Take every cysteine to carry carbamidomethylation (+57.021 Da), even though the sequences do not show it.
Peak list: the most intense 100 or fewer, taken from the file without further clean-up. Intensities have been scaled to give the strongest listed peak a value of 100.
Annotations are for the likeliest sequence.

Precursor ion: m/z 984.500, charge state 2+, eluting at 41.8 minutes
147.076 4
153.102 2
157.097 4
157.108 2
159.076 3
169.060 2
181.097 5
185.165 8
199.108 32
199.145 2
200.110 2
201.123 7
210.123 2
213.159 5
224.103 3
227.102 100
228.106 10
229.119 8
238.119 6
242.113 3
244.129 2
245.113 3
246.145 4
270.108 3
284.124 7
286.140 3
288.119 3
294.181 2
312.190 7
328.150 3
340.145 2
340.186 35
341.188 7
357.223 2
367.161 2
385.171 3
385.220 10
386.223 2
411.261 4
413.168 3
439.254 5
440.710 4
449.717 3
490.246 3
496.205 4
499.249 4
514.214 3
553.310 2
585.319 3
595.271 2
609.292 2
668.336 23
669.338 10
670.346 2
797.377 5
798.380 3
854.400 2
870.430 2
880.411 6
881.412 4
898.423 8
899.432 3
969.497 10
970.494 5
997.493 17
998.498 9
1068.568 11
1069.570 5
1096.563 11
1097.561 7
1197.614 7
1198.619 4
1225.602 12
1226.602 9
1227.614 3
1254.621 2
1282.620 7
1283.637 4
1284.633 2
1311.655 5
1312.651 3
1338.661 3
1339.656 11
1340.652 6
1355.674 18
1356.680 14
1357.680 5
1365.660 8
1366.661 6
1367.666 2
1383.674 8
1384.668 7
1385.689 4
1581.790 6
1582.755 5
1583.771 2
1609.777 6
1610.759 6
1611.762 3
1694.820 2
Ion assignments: 147.08 [y2]; 246.15 [y3]; 585.32 [y6]; 870.43 [y17 2+]; 229.12 [b2]; 385.22 [b3]; 553.31 [b5]; 668.34 [b6]; 797.38 [b7]; 898.42 [b8]; 997.49 [b9]; 499.25 [b9 2+]; 1096.56 [b10]; 1225.60 [b11]; 1282.62 [b12]; 1383.67 [b13]; 1609.78 [b15]; 880.41 [b8-H2O]; 490.25 [b9-H2O 2+]; 1365.66 [b13-H2O]; 201.12 [a2]; 357.22 [a3]; 969.50 [a9]; 1068.57 [a10]; 1197.61 [a11]; 1355.67 [a13]; 270.11 [internal EGT-H2O]; 284.12 [internal PAD]; 286.14 [internal VEG]; 288.12 [internal EGT]; 328.15 [internal TPE]; 340.19 [internal PEI]; 385.17 [internal EGTP]; 413.17 [internal PADE]; 439.25 [internal PEIV]; 514.21 [internal PADET]; 341.19 [internal PEI iso1]; 386.22 [b3 iso1]; 669.34 [b6 iso1]; 670.35 [b6 iso2]; 798.38 [b7 iso1]; 881.41 [b8-H2O iso1]; 899.43 [b8 iso1]; 970.49 [a9 iso1]; 998.50 [b9 iso1]; 1069.57 [a10 iso1]; 1097.56 [b10 iso1]; 1198.62 [a11 iso1]; 1226.60 [b11 iso1]; 1227.61 [b11 iso2]; 1356.68 [a13 iso1]; 1357.68 [a13 iso2]; 1366.66 [b13-H2O iso1]; 1367.67 [b13-H2O iso2]; 1384.67 [b13 iso1]
Rank 1: VERPADETVVEGTPEIVGA, probability 99%
Mods: none | Molecular formula: C84H138N22O32 | Calculated monoisotopic mass: 1966.9848 Da | Share of listed intensity explained: 56% | Cleavages seen: 14 of 18 | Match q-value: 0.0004 | Precursor neutral mass: 1966.985 Da | Residues whose order the peaks leave open: V1-E2, P4-A5, P14-E15, G18-A19

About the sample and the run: Enzyme used for proteolysis: trypsin. Fragmented by HCD.